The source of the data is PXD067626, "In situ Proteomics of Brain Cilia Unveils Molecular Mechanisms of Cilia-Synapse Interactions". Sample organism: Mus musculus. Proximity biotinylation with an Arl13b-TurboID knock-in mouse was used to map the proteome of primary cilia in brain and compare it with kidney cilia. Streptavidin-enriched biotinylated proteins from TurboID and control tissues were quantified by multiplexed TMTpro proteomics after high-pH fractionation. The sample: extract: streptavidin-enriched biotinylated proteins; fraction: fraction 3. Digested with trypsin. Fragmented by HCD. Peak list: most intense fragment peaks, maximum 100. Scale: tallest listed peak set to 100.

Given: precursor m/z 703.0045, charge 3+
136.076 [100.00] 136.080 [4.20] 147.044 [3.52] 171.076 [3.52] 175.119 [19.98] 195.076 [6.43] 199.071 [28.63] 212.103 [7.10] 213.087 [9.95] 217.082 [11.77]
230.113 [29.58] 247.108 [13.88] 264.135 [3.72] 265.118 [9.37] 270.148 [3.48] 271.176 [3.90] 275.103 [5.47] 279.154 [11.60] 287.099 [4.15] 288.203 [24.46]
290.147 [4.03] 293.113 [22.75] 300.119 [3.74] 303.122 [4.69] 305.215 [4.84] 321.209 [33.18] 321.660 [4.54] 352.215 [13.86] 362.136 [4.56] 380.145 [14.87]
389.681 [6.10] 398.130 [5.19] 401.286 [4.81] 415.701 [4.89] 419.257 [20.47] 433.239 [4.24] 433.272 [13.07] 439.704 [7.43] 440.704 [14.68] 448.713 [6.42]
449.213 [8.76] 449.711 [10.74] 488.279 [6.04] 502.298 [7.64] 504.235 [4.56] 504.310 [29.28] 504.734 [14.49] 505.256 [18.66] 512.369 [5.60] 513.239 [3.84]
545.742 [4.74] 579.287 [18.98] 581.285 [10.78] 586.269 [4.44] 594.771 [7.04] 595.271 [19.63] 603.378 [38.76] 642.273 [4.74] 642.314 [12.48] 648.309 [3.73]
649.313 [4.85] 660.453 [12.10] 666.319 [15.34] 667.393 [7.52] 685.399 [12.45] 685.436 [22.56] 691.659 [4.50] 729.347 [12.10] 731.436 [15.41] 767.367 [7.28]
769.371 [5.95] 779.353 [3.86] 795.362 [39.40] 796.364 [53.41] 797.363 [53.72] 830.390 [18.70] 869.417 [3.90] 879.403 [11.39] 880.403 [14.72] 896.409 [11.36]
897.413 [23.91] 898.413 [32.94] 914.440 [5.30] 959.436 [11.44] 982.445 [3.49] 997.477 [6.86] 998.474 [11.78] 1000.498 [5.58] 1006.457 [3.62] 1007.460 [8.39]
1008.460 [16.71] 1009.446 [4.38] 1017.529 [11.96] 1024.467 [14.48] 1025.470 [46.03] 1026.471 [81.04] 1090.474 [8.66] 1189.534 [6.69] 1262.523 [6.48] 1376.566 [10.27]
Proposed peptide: (tmtpro)-QAVQNGDMETSHGIC(cam)R (0.95)
Formula: C78[13C]7H140N26[15N]2O30S2
Calculated monoisotopic mass: 2105.9907 Da
Precursor mass error: +0.5 ppm
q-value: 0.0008
Protein match: Importin-13 (Ipo13, Q8K0C1)
Position in protein: 295-310
Residues whose order the peaks leave open: G6-D7, G13-C15
Labelled peaks: 175.119 y1, 305.215 cleaved tag, 321.660 y5(2+), 415.701 y7(2+), 433.272 b1, 504.310 b2, 505.256 y4, 545.742 y9(2+), 603.378 b3, 642.314 y5, 729.347 y6, 731.436 b4, 830.390 y7, 959.436 y8, 1000.498 b7-NH3, 1017.529 b7, 1090.474 y9, 1262.523 y11, 1376.566 y12